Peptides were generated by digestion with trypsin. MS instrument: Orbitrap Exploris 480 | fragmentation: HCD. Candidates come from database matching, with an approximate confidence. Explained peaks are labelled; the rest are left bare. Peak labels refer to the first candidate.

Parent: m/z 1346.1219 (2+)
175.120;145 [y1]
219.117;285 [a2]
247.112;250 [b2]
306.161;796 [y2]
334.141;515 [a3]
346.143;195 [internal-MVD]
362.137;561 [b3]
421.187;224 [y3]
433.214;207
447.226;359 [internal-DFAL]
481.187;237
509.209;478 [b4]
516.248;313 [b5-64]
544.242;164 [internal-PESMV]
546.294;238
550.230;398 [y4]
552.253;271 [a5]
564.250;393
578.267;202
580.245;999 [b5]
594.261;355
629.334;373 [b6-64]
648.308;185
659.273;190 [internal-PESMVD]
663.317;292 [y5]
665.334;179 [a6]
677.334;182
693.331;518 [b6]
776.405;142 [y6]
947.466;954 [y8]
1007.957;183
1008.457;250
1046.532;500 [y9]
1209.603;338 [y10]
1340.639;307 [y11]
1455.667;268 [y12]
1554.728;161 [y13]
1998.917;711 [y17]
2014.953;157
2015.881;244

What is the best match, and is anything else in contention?
M[Oxidation]VDFALPESMVDMYVGNLIEDMR
Confidence: 0.99